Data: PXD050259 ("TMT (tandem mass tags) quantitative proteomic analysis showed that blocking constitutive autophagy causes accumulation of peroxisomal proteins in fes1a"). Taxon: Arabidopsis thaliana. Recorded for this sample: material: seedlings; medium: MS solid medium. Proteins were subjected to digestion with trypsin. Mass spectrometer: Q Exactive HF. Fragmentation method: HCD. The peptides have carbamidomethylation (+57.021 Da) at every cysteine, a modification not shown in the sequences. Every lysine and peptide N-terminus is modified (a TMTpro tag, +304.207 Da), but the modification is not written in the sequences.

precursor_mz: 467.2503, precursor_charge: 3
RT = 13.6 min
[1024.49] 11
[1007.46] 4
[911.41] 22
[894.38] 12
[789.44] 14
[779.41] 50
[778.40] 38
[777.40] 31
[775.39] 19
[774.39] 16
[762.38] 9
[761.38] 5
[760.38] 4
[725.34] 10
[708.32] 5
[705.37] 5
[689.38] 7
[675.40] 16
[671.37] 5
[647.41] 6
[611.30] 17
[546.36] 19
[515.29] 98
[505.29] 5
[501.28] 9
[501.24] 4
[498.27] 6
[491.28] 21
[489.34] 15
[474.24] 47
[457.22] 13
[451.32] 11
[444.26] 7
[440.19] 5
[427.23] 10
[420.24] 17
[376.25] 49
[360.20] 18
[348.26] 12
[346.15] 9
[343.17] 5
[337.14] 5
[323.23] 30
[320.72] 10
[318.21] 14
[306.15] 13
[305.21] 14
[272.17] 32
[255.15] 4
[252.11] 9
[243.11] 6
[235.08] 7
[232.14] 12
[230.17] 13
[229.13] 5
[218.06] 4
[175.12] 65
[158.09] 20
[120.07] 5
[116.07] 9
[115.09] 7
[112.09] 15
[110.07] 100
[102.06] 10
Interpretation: AIGENHNQGR - 99%
Formula: C51[13C]7H95N19[15N]2O19; Calculated monoisotopic mass: 1398.7289 Da; Explained intensity: 51%; Cleavages seen: 9 of 9; Stretches of unproven order: none
Matched peaks:
* 102.06 = imm(E)
* 110.07 = imm(H)
* 112.09 = imm(R-NH3)
* 158.09 = y1-NH3
* 175.12 = y1
* 232.14 = y2
* 243.11 = internal-NQ
* 252.11 = internal-NH
* 305.21 = tag ion
* 306.15 = y5++
* 343.17 = y3-NH3
* 348.26 = a1
* 360.20 = y3
* 376.25 = b1
* 457.22 = y4-NH3
* 474.24 = y4
* 489.34 = b2
* 546.36 = b3
* 611.30 = y5
* 647.41 = a4
* 675.40 = b4
* 708.32 = y6-NH3
* 725.34 = y6
* 789.44 = b5
* 894.38 = y8-NH3
* 911.41 = y8
* 1007.46 = y9-NH3
* 1024.49 = y9